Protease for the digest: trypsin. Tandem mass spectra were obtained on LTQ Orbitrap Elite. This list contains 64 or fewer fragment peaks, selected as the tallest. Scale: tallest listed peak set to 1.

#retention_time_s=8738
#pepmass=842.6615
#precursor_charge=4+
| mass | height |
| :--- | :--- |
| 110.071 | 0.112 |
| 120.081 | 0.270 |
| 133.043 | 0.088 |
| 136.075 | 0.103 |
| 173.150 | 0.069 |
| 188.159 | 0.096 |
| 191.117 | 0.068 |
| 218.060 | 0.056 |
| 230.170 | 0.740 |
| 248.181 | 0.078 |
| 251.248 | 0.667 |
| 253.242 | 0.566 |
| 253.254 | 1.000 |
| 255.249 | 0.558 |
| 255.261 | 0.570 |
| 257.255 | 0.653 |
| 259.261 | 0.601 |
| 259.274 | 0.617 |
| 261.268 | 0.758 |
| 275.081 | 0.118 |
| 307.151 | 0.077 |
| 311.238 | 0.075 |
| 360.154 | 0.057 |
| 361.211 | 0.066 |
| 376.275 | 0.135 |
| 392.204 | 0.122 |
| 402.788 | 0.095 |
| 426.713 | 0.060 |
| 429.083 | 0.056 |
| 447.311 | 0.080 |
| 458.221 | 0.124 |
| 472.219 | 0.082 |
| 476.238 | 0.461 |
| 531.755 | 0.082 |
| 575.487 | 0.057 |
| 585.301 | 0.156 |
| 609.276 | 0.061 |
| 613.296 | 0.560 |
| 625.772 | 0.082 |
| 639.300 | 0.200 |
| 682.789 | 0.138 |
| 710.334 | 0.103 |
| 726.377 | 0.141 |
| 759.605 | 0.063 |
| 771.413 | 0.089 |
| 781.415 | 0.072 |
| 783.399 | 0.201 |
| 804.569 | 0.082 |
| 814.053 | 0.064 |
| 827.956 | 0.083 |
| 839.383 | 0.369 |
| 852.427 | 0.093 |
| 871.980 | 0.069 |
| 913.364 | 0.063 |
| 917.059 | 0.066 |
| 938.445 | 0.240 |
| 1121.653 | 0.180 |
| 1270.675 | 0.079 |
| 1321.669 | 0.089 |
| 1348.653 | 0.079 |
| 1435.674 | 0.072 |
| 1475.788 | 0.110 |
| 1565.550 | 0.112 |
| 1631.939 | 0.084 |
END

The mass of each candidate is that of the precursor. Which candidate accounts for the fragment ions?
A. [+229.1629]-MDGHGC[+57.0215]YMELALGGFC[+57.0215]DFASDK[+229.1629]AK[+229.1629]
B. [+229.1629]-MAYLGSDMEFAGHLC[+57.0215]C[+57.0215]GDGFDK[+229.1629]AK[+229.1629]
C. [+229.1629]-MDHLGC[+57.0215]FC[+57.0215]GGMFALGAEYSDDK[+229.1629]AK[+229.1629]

C. The b and y ions that match come to 6 for A, 6 for B and 17 for C.

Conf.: very strong
Peaks accounted for: 110.071 = H immonium, 120.081 = F immonium, 133.043 = C(cam) immonium, 136.075 = Y immonium, 230.170 = whole tag, 275.081 = internal-C[+57.0215]GG, 307.151 = b3²⁺, 361.211 = b1, 376.275 = y1, 392.204 = b5²⁺, 402.788 = y3²⁺, 447.311 = y2, 458.221 = b2-H2O, 472.219 = b6²⁺, 476.238 = b2, 585.301 = a3, 613.296 = b3, 625.772 = b8²⁺, 682.789 = b10²⁺, 726.377 = b4, 771.413 = y10²⁺, 783.399 = b5, 804.569 = y3, 827.956 = y11²⁺, 1121.653 = y6